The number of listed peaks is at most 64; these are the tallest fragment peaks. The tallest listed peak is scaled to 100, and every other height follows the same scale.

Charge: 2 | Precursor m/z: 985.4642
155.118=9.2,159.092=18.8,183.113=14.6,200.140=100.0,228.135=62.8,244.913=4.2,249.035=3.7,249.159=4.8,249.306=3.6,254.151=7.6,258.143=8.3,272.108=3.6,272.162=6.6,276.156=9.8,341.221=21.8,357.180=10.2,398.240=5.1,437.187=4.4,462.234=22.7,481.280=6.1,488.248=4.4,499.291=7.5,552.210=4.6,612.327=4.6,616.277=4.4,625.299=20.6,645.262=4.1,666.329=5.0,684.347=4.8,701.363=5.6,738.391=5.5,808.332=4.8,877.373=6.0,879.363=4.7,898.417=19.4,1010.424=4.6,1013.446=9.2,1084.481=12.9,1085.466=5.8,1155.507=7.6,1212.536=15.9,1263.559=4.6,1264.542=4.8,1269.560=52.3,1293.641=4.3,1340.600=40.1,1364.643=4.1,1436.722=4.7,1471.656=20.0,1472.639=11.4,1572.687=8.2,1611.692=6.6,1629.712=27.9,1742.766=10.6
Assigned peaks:
| m/z | ion |
|---|---|
| 276.156 | y2 +EK |
| 462.234 | y3 +W |
| 625.299 | y4 +Y |
| 738.391 | y5 +L |
| 898.417 | y6 +C(cam) |
| 1013.446 | y7 +D |
| 1084.481 | y8 +A |
| 1155.507 | y9 +A |
| 1212.536 | y10 +G |
| 1269.560 | y11 +G |
| 1340.600 | y12 +A |
| 1471.656 | y13 +M |
| 1572.687 | y14 +T |
| 1629.712 | y15 +G |
| 1742.766 | y16 +L |
| 228.135 | b2 +NI |
| 341.221 | b3 +L |
| 398.240 | b4 +G |
| 499.291 | b5 +T |
| 701.363 | b7 +MA |
| 258.143 | y2-H2O |
| 1611.692 | y15-H2O |
| 481.280 | b5-H2O |
| 612.327 | b6-H2O |
| 684.347 | b7-NH3 |
| 200.140 | a2 |
| 254.151 | int LGT-H2O |
| 272.162 | int LGT |
| 437.187 | int C(cam)LY |
| 552.210 | int DC(cam)LY |
| 159.092 | imm. W |
First choice: NILGTMAGGAADC(cam)LYWEK
Confidence in the match: near certain
Monoisotopic mass: 1968.9074 Da
Mass error: +3.3 ppm

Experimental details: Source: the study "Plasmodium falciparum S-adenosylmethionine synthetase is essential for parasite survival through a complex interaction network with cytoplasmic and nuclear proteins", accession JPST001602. enzyme=trypsin. Fragmentation mode: HCD.